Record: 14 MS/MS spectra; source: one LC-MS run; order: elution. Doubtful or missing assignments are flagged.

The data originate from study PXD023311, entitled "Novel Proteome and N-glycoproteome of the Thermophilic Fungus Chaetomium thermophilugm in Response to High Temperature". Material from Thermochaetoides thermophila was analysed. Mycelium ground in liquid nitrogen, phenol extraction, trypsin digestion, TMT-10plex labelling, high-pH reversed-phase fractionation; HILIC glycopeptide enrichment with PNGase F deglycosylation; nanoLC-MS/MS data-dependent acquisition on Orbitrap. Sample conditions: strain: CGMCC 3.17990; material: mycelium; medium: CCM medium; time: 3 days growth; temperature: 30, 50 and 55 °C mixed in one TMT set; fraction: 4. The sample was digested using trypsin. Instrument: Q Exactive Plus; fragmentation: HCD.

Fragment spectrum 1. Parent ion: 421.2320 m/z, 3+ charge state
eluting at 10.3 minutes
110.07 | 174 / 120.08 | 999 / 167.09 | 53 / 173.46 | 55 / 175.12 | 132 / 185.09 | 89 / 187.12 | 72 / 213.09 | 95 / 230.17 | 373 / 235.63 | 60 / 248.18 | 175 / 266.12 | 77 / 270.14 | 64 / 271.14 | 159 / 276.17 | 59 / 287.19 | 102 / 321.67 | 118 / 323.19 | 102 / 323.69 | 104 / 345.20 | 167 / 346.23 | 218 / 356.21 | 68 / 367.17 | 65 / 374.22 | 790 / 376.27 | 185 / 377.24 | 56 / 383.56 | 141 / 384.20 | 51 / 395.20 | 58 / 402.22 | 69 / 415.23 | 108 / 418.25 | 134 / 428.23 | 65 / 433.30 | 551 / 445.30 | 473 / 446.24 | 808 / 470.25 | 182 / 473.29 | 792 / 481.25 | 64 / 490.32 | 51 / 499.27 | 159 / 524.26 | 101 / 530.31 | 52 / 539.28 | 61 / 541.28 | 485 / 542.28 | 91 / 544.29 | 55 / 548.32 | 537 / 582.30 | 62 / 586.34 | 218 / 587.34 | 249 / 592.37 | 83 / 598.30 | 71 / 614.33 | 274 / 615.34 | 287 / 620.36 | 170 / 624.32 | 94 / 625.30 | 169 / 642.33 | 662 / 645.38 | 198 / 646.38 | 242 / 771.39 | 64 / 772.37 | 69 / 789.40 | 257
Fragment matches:
y1	175.12
y2	276.17
y3	470.25
y3 2+	235.63
y4	541.28
y4 2+	271.14
y5	642.33
y5 2+	321.67
y6	789.40
y6 2+	395.20
b1	287.19
b2	374.22
b3	473.29
b4	620.36
b8 2+	544.29
y4-NH3	524.26
y5-H2O	624.32
y5-NH3	625.30
y6-H2O	771.39
y6-NH3	772.37
b2-H2O	356.21
a2	346.23
a3	445.30
a4	592.37
p-H2O 3+	415.23
internal-AH(+57.02)	266.12
internal-TAH(+57.02)	367.17
H immonium	110.07
F immonium	120.08
whole tag	230.17
Interpretation: (+229.16)-GSVFTAH(+57.02)TR
Probability correct: 0.90
Other contenders: none found

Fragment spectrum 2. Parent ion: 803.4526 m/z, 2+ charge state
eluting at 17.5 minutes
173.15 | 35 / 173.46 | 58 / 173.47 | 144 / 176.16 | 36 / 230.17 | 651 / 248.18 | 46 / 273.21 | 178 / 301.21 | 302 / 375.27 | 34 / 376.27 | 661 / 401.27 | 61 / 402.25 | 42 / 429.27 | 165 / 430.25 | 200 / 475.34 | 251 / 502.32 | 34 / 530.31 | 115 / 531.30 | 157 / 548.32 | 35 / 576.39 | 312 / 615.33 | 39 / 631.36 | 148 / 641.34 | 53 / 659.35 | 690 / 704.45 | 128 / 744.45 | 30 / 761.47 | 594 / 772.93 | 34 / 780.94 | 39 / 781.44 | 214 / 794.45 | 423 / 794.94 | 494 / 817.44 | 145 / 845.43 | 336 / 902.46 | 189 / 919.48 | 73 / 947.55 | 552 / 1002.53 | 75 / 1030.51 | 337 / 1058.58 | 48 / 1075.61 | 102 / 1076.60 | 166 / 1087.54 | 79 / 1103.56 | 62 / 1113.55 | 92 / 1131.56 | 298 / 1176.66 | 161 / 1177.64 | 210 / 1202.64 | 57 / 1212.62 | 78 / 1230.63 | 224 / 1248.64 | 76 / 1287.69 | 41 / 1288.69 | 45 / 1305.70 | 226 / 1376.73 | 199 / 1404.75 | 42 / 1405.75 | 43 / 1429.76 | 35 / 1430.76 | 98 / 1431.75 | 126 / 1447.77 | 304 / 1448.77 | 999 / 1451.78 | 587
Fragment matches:
y1	376.27
y2	475.34
y3	576.39
y4	704.45
y5	761.47
y6	947.55
y7	1075.61
y8	1176.66
y9	1305.70
b1	301.21
b2	430.25
b3	531.30
b4	659.35
b5	845.43
b6	902.46
b7	1030.51
b8	1131.56
b9	1230.63
y5-NH3	744.45
y7-NH3	1058.58
y9-H2O	1287.69
b4-H2O	641.34
b8-H2O	1113.55
b9-H2O	1212.62
a1	273.21
a2	402.25
a4	631.36
a5	817.44
a7	1002.53
a8	1103.56
a9	1202.64
p-H2O 2+	794.45
p-NH3 2+	794.94
whole tag	230.17
y9-H2O M+1	1288.69
Interpretation: (+229.16)-AQ(+0.98)TQWGQTVK(+229.16)
Probability correct: 0.70
Other contenders: (+229.16)-AQTQ(+0.98)WGQTVK(+229.16), 0.30
Positional isomers that this scan does not fully resolve.

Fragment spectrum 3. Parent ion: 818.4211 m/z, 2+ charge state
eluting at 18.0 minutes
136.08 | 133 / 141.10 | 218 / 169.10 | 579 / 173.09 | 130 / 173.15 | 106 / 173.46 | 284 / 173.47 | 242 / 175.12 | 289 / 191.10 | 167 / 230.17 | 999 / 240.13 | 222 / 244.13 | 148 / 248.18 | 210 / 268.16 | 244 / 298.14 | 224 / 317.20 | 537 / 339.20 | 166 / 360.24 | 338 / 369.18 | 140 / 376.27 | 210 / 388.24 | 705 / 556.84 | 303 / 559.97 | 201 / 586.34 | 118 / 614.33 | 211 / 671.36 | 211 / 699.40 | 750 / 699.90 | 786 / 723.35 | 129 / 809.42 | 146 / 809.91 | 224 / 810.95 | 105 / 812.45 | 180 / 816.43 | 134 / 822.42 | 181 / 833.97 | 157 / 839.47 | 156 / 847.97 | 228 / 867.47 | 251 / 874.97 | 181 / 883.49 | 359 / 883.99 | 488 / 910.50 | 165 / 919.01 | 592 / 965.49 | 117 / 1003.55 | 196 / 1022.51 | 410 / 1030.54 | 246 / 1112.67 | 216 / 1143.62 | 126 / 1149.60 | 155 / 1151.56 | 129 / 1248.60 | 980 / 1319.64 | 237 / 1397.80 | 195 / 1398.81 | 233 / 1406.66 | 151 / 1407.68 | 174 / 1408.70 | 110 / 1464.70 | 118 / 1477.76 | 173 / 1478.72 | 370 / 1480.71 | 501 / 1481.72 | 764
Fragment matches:
y1	175.12
y8	965.49
y9	1022.51
y10	1151.56
y11	1248.60
y12	1319.64
b1	317.20
b2	388.24
b4	614.33
b5	671.36
b7	867.47
b8	1030.54
b9	1143.62
a2	360.24
a4	586.34
p-H2O 2+	809.42
p-NH3 2+	809.91
internal-APQ(+0.98)	298.14
Y immonium	136.08
whole tag	230.17
Interpretation: (+229.16)-SAPQ(+0.98)GPVYLC(+57.02)ASR
Probability correct: 0.99
Other contenders: none found

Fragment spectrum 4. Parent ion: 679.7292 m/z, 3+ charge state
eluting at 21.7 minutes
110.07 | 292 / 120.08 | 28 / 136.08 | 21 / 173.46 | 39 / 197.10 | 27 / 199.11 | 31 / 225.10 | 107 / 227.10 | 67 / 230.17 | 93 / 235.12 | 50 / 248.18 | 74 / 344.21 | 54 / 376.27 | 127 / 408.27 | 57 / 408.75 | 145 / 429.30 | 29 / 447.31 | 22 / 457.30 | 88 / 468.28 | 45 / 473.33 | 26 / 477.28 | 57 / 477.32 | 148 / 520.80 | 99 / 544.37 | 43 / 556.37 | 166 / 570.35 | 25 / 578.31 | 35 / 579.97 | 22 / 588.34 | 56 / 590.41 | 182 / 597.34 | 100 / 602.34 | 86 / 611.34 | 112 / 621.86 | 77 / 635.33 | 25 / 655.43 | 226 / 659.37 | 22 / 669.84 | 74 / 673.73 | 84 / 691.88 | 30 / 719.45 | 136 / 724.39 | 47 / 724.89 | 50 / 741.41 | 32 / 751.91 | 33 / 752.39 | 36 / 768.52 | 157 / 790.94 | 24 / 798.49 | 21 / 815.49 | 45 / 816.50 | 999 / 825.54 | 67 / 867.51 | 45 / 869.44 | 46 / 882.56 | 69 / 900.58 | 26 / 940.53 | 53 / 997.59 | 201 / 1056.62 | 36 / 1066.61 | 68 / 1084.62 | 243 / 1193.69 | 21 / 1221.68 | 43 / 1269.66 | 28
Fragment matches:
y1	376.27
y2	477.32
y3	590.41
y4	719.45
y5	816.50
y5 2+	408.75
y6 2+	477.28
y7 2+	520.80
y8 2+	578.31
y10	1269.66
y10 2+	635.33
y11 2+	691.88
y12 2+	741.41
y13 2+	790.94
b1	344.21
b2	457.30
b3	556.37
b4	655.43
b5	768.52
b6	825.54
b7	882.56
b8	997.59
b9	1084.62
b10	1221.68
b10 2+	611.34
b12 2+	724.39
y5-H2O	798.49
y6-H2O 2+	468.28
b9-H2O	1066.61
b10-H2O 2+	602.34
a2	429.30
a9	1056.62
a10	1193.69
p-H2O 3+	673.73
internal-SH-CO	197.10
internal-PE-CO	199.11
internal-SH	225.10
internal-PE	227.10
internal-HP	235.12
H immonium	110.07
whole tag	230.17
b12 2+ M+1	724.89
Interpretation: (+229.16)-NIVVLGGN(+0.98)SHPELTK(+229.16)
Probability correct: 0.99
Other contenders: none found

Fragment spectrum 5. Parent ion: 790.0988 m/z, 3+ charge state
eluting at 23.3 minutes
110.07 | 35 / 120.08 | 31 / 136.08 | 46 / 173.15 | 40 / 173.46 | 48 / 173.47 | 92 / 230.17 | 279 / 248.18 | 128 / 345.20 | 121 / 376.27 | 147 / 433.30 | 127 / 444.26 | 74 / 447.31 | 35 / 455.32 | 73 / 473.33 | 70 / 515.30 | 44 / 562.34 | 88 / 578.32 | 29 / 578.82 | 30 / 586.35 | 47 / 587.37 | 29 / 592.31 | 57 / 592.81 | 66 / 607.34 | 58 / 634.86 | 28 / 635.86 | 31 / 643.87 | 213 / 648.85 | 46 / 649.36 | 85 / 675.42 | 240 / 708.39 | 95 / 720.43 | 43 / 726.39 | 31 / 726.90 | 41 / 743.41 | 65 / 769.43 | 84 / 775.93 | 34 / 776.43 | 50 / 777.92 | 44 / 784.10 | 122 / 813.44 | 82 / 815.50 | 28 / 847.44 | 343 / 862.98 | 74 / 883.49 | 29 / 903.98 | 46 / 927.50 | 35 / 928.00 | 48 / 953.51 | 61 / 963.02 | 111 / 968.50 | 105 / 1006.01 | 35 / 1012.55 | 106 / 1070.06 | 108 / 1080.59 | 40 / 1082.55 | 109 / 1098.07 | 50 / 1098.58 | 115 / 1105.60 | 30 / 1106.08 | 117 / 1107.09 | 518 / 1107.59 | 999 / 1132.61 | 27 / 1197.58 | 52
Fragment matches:
y1	376.27
y2	433.30
y3	562.34
y4	675.42
y6	953.51
y7	1082.55
y8	1197.58
y9 2+	777.92
y10 2+	813.44
y11 2+	862.98
y12 2+	927.50
y13 2+	963.02
y14 2+	1012.55
b1	345.20
b2	444.26
b3	515.30
b5	743.41
b7 2+	586.35
b8 2+	643.87
b9 2+	708.39
b11 2+	847.44
b12 2+	903.98
b13 2+	968.50
p-H2O 3+	784.10
Y immonium	136.08
whole tag	230.17
y12 2+ M+1	928.00
Interpretation: (+229.16)-DVAEVAK(+229.16)DEYDLEGK(+229.16)
Probability correct: 0.99
Other contenders: none found

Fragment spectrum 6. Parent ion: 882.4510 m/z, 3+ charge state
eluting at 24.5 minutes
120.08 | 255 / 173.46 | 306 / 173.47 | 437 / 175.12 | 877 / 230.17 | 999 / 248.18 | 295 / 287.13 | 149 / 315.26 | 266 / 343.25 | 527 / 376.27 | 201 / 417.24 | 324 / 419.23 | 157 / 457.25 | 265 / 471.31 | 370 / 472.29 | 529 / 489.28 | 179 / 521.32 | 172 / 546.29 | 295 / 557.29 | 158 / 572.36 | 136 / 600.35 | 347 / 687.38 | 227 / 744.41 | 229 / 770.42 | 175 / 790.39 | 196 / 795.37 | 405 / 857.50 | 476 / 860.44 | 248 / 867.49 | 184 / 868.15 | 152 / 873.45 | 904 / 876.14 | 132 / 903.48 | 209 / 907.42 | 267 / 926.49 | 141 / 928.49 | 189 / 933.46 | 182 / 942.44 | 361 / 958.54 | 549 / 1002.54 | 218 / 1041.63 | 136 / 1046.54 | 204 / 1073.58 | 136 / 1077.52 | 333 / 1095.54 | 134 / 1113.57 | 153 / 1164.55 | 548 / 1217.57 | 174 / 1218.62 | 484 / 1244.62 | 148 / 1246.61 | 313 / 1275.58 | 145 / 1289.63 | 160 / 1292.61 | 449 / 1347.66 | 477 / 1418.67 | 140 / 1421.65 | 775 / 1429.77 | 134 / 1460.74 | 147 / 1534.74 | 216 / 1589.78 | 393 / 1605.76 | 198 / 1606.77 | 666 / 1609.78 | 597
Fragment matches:
y1	175.12
y4	489.28
y8	933.46
y9	1046.54
y11	1289.63
y12	1418.67
b3	471.31
b6	770.42
b8	928.49
b10	1113.57
whole tag	230.17
Interpretation: (+229.16)-AGLPSDSAQGLEN(+0.98)QIESLDISNR at M+1
Probability correct: 0.55
Other contenders: (+229.16)-AGLPSDSAQGLENQ(+0.98)IESLDISNR at M+1, 0.25; (+229.16)-AGLPSDSAQGLENQIESLDISNR at M+2, 0.10
The 1 Da shift has two readings: isotope or deamidation.

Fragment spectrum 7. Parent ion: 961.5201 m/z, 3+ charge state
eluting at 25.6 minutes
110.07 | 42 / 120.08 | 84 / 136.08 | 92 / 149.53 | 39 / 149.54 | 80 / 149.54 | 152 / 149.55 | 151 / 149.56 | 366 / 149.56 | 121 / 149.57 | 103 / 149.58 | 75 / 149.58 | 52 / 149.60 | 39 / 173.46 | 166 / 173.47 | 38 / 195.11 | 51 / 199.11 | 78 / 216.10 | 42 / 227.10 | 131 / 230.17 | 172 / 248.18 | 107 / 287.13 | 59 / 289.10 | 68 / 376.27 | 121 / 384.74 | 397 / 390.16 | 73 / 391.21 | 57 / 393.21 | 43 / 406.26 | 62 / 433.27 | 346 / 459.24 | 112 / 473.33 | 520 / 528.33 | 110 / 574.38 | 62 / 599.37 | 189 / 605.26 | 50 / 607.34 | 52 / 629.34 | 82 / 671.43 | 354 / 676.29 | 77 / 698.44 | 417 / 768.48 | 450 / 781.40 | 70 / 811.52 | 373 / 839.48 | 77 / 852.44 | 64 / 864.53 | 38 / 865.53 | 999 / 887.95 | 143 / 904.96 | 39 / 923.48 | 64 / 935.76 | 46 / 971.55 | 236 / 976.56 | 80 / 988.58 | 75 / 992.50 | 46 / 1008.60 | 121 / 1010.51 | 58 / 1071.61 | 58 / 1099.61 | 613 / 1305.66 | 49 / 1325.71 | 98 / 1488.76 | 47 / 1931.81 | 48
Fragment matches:
y1	376.27
y2	473.33
y3	574.38
y4	671.43
y5	768.48
y5 2+	384.74
y6	865.53
y6 2+	433.27
b3	528.33
b4	599.37
b5	698.44
b6	811.52
b7	971.55
b8	1099.61
b10	1325.71
b11	1488.76
y7-H2O	976.56
a8	1071.61
internal-PP	195.11
internal-PT	199.11
internal-SQ	216.10
internal-PE	227.10
internal-SQA	287.13
internal-C(+57.02)Q	289.10
internal-PEY	390.16
internal-PPPT	393.21
internal-PEYSQ	605.26
internal-PEYSQA	676.29
Y immonium	136.08
whole tag	230.17
Interpretation: (+229.16)-AQVAVLC(+57.02)QPEYSQALEPPPTPK(+229.16) at M+1
Probability correct: 0.99
Other contenders: none found

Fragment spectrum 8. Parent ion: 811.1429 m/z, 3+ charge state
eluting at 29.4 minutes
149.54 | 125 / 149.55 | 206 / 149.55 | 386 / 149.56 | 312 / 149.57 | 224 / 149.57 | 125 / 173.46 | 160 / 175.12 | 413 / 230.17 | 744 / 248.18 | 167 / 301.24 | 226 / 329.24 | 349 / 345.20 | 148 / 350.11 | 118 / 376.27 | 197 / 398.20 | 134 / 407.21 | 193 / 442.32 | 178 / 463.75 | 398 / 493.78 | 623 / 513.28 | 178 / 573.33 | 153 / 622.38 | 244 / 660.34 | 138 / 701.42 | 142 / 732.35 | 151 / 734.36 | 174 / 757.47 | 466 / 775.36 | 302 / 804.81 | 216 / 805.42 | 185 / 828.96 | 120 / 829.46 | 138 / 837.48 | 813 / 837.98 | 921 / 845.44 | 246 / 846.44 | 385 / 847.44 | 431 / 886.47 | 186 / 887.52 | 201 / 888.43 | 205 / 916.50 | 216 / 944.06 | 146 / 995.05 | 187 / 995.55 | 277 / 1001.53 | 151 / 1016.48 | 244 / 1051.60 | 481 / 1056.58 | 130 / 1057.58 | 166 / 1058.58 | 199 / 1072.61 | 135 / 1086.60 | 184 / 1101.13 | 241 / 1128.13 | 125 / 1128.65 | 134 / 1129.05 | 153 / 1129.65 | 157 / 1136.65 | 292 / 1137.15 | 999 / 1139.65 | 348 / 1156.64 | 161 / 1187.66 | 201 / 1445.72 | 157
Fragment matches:
y1	175.12
y8	916.50
y10	1086.60
y11	1187.66
y13 2+	837.48
y16 2+	995.05
y17 2+	1051.60
b1	329.24
b2	442.32
b5	757.47
b7 2+	622.38
b9 2+	701.42
b11 2+	837.98
b12 2+	887.52
b13 2+	944.06
b17 2+	1128.65
y14-NH3 2+	886.47
b11-NH3 2+	829.46
a1	301.24
p-H2O 3+	804.81
whole tag	230.17
y16 2+ M+1	995.55
Interpretation: (+229.16)-VLSIDK(+229.16)ETGIC(+57.02)VLQAGIR at M+1
Probability correct: 0.99
Other contenders: none found

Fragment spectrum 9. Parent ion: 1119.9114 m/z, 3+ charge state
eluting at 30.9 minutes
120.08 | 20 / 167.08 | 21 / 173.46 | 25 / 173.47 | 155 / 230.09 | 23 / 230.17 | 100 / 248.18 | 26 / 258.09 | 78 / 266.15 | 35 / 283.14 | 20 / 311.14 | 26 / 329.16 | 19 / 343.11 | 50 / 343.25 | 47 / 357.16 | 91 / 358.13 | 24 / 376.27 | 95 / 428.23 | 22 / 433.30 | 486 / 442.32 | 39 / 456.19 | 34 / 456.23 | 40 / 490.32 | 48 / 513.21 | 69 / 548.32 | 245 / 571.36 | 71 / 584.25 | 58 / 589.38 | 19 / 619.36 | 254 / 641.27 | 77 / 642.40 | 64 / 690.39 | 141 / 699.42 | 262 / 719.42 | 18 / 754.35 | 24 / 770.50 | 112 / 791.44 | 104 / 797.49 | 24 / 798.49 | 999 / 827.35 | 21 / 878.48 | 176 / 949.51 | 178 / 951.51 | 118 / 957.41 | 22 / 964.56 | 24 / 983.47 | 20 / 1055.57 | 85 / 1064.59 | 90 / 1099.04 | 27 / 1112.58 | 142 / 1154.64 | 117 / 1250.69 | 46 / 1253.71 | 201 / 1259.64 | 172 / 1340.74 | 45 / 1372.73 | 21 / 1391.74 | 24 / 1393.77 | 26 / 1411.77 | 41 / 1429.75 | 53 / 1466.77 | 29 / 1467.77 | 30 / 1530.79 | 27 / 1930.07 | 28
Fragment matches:
y1	376.27
y2	433.30
y3	548.32
y4	619.36
y5	690.39
y6	791.44
y7	878.48
y8	949.51
y9	1112.58
y10	1259.64
y11	1372.73
y12	1429.75
y13	1530.79
b1	343.25
b2	442.32
b3	571.36
b4	642.40
b5	699.42
b6	798.49
b8	1055.57
b9	1154.64
b10	1253.71
b11	1340.74
b12	1411.77
y3-NH3 2+	266.15
b12-H2O	1393.77
a6	770.50
internal-PC(+57.02)-CO	230.09
internal-PC(+57.02)	258.09
internal-FY-CO	283.14
internal-FY	311.14
internal-VPC(+57.02)	357.16
internal-AGND	358.13
internal-VPC(+57.02)V	456.23
F immonium	120.08
whole tag	230.17
Interpretation: (+229.16)-IVEAGVPC(+57.02)VVSAGNDGATGIFYASTAAN(+0.98)GK(+229.16) at M+2
Probability correct: 0.90
Other contenders: none found

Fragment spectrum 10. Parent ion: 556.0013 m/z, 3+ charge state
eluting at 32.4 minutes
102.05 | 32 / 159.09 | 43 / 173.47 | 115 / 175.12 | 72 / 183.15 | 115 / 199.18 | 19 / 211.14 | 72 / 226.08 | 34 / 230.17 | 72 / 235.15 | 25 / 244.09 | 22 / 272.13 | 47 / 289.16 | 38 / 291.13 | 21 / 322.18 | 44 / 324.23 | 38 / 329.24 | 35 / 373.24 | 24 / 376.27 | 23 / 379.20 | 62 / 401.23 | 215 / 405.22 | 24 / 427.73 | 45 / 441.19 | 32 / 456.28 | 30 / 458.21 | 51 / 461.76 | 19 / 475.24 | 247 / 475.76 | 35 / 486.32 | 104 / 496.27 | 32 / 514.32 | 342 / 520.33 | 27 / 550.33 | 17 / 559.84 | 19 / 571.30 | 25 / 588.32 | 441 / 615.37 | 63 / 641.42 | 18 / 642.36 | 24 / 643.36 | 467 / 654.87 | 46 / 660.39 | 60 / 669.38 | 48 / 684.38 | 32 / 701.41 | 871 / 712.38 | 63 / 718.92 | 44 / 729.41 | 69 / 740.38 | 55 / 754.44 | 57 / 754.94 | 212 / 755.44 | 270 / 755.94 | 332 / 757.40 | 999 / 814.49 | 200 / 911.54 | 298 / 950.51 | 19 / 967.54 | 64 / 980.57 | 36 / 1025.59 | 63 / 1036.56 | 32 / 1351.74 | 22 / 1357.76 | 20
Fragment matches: none made
Interpretation: no reliable match

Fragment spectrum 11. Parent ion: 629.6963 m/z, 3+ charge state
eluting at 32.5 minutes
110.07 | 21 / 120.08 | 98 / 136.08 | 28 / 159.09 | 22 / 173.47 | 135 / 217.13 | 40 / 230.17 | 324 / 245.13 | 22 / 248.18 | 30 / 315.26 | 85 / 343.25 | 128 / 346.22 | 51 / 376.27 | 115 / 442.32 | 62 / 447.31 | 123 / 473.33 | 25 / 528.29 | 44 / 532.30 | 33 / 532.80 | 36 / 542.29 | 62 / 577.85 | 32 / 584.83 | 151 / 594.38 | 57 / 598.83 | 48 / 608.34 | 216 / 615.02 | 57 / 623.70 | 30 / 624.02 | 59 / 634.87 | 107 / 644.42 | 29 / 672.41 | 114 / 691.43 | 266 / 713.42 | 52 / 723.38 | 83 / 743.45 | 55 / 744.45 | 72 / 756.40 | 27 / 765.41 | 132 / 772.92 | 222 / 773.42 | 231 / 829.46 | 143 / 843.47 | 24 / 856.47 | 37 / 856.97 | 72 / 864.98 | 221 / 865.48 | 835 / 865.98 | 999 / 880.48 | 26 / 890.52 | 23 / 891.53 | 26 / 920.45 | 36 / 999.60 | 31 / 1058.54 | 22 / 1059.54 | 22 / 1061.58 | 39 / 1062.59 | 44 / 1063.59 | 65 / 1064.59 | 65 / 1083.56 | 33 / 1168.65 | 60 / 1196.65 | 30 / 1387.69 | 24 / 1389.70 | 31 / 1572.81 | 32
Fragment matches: none made
Interpretation: unidentified

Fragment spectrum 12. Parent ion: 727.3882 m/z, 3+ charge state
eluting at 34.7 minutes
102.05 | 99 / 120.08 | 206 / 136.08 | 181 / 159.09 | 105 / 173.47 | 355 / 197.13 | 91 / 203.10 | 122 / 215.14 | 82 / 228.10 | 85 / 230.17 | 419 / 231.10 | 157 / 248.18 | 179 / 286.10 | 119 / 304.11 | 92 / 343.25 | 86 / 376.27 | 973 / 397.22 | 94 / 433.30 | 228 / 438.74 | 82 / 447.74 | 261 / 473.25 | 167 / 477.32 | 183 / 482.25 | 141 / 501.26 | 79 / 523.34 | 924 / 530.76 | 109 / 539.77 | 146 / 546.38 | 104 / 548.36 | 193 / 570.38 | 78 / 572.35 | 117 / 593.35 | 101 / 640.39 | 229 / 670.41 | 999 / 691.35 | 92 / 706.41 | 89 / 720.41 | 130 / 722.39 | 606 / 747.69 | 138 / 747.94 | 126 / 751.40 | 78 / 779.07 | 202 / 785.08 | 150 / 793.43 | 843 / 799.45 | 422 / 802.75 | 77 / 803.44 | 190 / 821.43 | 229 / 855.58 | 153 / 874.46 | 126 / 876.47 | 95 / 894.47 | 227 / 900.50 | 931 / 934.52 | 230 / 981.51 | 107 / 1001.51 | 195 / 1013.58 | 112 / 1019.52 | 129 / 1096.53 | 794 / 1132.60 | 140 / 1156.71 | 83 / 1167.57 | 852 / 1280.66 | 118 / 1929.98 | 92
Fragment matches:
y1	376.27
y2	523.34
y3	670.41
y4	799.45
y5	900.50
y6	1013.58
b1	343.25
b3	593.35
b4	722.39
b5	793.43
b6	894.47
b7	981.51
b8	1096.53
b9	1167.57
b10	1280.66
b6-H2O	876.47
internal-IT-H2O	197.13
internal-TE-CO	203.10
internal-IT	215.14
internal-TE	231.10
internal-TSD-H2O	286.10
internal-TSD	304.11
E immonium	102.05
F immonium	120.08
Y immonium	136.08
whole tag	230.17
Interpretation: (+229.16)-LSYEATSDAITEFFK(+229.16)
Probability correct: 0.99
Other contenders: none found

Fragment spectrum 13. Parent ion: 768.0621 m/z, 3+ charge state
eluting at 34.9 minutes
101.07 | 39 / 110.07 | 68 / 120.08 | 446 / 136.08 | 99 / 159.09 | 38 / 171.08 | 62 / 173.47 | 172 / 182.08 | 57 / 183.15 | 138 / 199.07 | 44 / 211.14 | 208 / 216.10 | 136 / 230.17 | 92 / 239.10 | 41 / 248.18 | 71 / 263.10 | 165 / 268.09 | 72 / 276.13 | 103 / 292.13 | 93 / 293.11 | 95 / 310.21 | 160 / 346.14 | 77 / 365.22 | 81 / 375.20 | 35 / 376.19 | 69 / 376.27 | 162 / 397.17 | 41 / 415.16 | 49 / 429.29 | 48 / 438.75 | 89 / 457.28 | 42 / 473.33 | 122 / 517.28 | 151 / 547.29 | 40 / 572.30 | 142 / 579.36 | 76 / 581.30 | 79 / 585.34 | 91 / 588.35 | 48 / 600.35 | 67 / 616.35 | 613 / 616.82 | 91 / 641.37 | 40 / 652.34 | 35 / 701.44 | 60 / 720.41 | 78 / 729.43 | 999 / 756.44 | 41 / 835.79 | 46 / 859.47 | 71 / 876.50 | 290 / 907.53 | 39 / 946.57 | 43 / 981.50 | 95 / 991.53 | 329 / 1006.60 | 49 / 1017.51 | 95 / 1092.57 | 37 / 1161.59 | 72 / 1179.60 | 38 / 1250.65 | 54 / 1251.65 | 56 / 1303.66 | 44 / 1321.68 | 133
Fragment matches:
y1	182.08
y3	397.17
y8	981.50
b3	517.28
b4	616.35
b5	729.43
b6	876.50
b7	991.53
b8	1092.57
b9	1179.60
b10	1250.65
b11	1321.68
y2-H2O	292.13
y2-NH3	293.11
b9-H2O	1161.59
b11-H2O	1303.66
a4	588.35
a5	701.44
internal-PL-CO	183.15
internal-PL	211.14
internal-QS	216.10
internal-FD	263.10
internal-FQ	276.13
internal-PLV	310.21
internal-VFQ	375.20
internal-LFD	376.19
internal-PLVF	457.28
internal-PLVFQ	585.34
Q immonium	101.07
F immonium	120.08
Y immonium	136.08
whole tag	230.17
b10 M+1	1251.65
Interpretation: (+229.16)-TGEVLFDTSAAPLVFQSQY
Probability correct: 0.99
Other contenders: none found

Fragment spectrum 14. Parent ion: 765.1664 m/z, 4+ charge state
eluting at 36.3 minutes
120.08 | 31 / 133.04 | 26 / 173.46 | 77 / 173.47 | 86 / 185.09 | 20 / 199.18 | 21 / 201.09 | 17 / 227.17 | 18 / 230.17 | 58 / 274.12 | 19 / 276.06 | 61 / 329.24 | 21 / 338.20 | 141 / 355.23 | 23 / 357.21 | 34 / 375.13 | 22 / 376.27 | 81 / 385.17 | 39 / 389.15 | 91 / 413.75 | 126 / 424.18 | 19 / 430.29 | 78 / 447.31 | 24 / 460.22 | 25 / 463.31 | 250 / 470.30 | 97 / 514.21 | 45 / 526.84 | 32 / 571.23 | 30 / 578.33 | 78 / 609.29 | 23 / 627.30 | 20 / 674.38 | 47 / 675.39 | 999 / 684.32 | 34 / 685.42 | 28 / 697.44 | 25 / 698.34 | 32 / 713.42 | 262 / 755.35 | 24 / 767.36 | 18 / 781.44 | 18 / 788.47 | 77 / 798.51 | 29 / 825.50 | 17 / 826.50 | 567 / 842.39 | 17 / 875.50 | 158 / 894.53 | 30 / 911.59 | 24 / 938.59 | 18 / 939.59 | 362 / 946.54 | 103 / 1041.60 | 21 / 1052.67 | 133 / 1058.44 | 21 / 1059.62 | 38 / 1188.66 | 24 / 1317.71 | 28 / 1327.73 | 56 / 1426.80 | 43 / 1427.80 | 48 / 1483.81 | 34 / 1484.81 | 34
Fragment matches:
y1	376.27
y2	463.31
y3	578.33
y4	675.39
y4 2+	338.20
y5	788.47
y6	875.50
y7	946.54
y8	1059.62
y9	1188.66
y10	1317.71
b1	329.24
b2	430.29
b4	713.42
b5	826.50
b6	939.59
b7	1052.67
b9	1327.73
b10	1426.80
b11	1483.81
a4	685.42
a5	798.51
a6	911.59
internal-PS	185.09
internal-LI-CO	199.18
internal-AE	201.09
internal-LI	227.17
internal-LC(+57.02)	274.12
internal-C(+57.02)D	276.06
internal-C(+57.02)DV	375.13
internal-PSAE	385.17
internal-LC(+57.02)D	389.15
internal-PSAEE	514.21
internal-PSAEEL	627.30
C(cam) immonium	133.04
whole tag	230.17
b10 M+1	1427.80
b11 M+1	1484.81
Interpretation: (+229.16)-VTPWLILC(+57.02)DVGPSAEELASLPDSK(+229.16) at M+2
Probability correct: 0.99
Other contenders: none found